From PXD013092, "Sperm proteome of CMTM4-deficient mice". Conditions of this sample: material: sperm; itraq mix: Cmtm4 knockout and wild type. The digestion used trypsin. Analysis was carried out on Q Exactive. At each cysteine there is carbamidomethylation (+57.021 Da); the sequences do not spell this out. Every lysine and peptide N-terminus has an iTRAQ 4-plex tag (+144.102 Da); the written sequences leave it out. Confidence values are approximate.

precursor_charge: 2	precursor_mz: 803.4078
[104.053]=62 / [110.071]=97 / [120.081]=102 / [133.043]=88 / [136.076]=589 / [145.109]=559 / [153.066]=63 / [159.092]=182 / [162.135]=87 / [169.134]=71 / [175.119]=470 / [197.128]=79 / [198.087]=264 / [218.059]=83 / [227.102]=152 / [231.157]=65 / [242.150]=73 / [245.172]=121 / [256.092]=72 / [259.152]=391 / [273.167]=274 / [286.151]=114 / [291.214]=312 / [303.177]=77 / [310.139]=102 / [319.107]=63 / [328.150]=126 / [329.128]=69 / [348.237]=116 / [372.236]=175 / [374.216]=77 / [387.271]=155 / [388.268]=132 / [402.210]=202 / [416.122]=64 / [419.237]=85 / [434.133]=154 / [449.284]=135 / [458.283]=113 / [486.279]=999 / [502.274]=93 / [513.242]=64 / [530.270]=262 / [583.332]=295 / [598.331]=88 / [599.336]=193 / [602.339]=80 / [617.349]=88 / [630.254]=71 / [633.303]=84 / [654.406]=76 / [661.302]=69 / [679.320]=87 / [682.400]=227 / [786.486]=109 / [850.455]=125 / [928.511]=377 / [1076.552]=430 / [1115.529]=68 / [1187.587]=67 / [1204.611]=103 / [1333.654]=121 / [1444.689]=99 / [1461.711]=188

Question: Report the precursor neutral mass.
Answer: 1604.801 Da [(m/z − 1.00728) × 2].

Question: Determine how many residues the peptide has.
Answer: Residue count: 11.

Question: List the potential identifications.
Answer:
1) QEQPETFWIQR [near certain]

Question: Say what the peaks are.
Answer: 175.12 -> y_1, 303.18 -> y_2, 602.34 -> y_4, 850.46 -> y_6, 1076.55 -> y_8, 1204.61 -> y_9, 1333.65 -> y_10, 273.17 -> b_1, 402.21 -> b_2, 530.27 -> b_3, 286.15 -> y_2-17, 1187.59 -> y_9-17, 513.24 -> b_3-17, 245.17 -> a_1, 374.22 -> a_2, 502.27 -> a_3, 310.14 -> internal-PET-18, 328.15 -> internal-PET, 661.30 -> internal-PETFW, 120.08 -> imm(F), 159.09 -> imm(W), 145.11 -> tag ion

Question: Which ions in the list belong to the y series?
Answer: y1, y2, y4, y6, y8, y9 and y10.